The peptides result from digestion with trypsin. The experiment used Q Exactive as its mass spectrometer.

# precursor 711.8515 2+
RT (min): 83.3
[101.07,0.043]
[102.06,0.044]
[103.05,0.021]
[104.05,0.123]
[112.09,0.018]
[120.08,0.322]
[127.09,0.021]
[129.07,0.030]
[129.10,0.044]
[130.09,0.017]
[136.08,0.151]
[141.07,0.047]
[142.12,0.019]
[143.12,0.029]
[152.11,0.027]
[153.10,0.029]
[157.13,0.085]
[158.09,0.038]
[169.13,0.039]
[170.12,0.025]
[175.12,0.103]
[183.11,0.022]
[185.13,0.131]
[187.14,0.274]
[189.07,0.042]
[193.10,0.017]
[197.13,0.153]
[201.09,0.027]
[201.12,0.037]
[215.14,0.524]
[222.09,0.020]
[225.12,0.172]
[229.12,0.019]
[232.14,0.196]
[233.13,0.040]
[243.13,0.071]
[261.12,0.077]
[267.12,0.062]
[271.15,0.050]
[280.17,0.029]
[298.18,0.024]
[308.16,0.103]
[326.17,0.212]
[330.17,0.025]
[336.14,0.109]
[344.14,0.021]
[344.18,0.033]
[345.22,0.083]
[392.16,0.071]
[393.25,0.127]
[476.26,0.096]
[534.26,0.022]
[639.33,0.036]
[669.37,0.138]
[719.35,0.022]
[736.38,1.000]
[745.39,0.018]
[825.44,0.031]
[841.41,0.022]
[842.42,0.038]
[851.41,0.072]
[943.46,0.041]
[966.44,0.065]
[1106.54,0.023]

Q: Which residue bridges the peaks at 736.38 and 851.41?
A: The distance between the peaks is 115.03, which fits the residue mass of aspartate (D), 115.03.

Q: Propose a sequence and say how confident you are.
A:
1. ELTLDDPYMIGR (99%)

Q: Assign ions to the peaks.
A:
- y6+, 736.38
- a2+, 215.14
- b3-H2O+, 326.17
- y2+, 232.14
- b2-H2O+, 225.12
- imm. Y, 136.08
- imm. M, 104.05
- y1+, 175.12
- y4+, 476.26
- y3+, 345.22
- internal PY, 261.12
- y7+, 851.41
- b2+, 243.13
- internal PYM, 392.16
- y8+, 966.44
- a1+, 102.06
- internal PY-CO, 233.13
- y1-NH3+, 158.09
- internal LD-CO, 201.12
- y5+, 639.33
- b3+, 344.18
- internal TLD, 330.17
- y6-NH3+, 719.35
- internal LDD, 344.14
- internal LD, 229.12
- imm. R-NH3, 112.09

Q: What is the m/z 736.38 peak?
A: At m/z 736.38 the ion is y6+, which denotes the last 6 residues (PYMIGR), charge 1+.

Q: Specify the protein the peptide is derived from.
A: Phosphopentomutase (deoB, A0A0B6AKT0), residues 183 to 194.